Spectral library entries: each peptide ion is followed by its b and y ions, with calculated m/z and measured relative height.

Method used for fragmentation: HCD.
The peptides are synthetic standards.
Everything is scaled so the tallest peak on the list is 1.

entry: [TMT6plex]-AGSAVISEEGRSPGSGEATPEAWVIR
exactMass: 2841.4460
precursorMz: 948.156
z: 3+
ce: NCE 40
#m/e	Relative intensity	ion
1556.77	0.18	y15
1469.74	0.43	y14
1372.69	0.14	y13
1315.66	0.08	y12
1271.63	0.10	y25 2+
1228.63	0.15	y11
1199.60	0.04	y23 2+
1171.61	0.07	y10
1135.56	0.10	b22 2+
1130.59	0.08	b10
1114.55	0.05	y21 2+
1100.04	0.24	b21 2+
1073.57	0.17	b9
1058.01	0.06	y20 2+
1042.57	0.24	y9
986.99	0.15	b19 2+
971.53	0.12	y8
949.97	0.09	y18 2+
944.53	0.15	b8
936.47	0.15	b18 2+
900.95	0.25	b17 2+
885.45	0.15	y17 2+
870.48	0.48	y7
836.43	0.06	b16 2+
815.48	0.18	b7
728.45	0.41	b6
687.36	0.03	b12 2+
644.39	0.56	y5
643.85	0.21	b11 2+
615.37	1.00	b5
573.35	0.08	y4
516.30	0.76	b4
445.26	0.34	b3
387.27	0.09	y3
358.23	0.17	b2
301.21	0.32	b1
288.20	0.17	y2
175.12	0.98	y1
$$$$

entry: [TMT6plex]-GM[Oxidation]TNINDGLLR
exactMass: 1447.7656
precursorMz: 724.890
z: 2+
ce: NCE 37
#m/e	Relative intensity	ion
1274.66	0.03	b10
1161.58	0.03	b9
1048.49	0.06	b8
1015.55	0.11	y9
991.47	0.06	b7
914.51	0.34	y8
876.44	0.01	b6
800.46	0.04	y7
762.40	0.03	b5
687.38	0.05	y6
649.32	0.05	b4
573.34	0.03	y5
458.31	1.00	y4
434.23	0.02	b2
401.29	0.01	y3
288.20	0.03	y2
287.19	0.08	b1
175.12	0.39	y1
$$$$

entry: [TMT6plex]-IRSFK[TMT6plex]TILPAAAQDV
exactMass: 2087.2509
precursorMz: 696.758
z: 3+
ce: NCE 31
#m/e	Relative intensity	ion
986.09	0.17	b14 2+
928.58	0.29	b13 2+
864.55	0.94	b12 2+
829.03	0.91	b11 2+
793.51	0.60	b10 2+
757.99	0.09	b9 2+
709.47	1.00	b8 2+
671.34	0.11	y7
652.93	0.31	b7 2+
596.38	0.06	b6 2+
432.21	0.03	y4
361.17	0.17	y3
233.11	0.37	y2
118.09	0.14	y1
$$$$

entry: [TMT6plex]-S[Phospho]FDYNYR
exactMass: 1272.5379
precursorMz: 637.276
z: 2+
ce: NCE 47
#m/e	Relative intensity	ion
877.38	0.03	y6
730.32	0.05	y5
659.26	0.07	b3
615.29	0.60	y4
452.23	0.08	y3
397.17	0.08	b1
338.18	0.21	y2
175.12	1.00	y1
$$$$

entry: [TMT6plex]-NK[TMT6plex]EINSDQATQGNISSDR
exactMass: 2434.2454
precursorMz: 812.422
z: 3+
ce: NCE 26
#m/e	Relative intensity	ion
1176.56	0.14	y11
1131.07	0.21	b17 2+
1048.50	0.07	y10
986.53	0.07	b14 2+
977.46	0.14	y9
929.99	0.07	b13 2+
876.42	0.14	y8
844.45	0.21	b11 2+
780.43	0.29	b10 2+
748.36	0.21	y7
729.90	0.43	b9 2+
694.38	0.36	b8 2+
630.35	1.00	b7 2+
572.84	0.14	b6 2+
529.32	0.14	b5 2+
472.30	0.21	b4 2+
464.21	0.14	y4
415.76	0.14	b3 2+
175.12	0.36	y1
$$$$

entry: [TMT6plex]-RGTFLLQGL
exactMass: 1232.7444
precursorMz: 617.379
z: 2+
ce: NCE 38
#m/e	Relative intensity	ion
1102.66	0.02	b8
1045.64	0.06	b7
917.58	0.37	b6
804.49	0.49	b5
691.41	0.23	b4
690.42	0.02	y6
551.83	0.27	b8 2+
544.34	0.05	b3
523.32	0.88	b7 2+
459.29	0.81	b6 2+
443.29	0.01	b2
430.27	0.02	y4
402.75	1.00	b5 2+
386.27	0.10	b1
346.21	0.28	b4 2+
317.18	0.14	y3
189.12	0.28	y2
132.10	0.34	y1
$$$$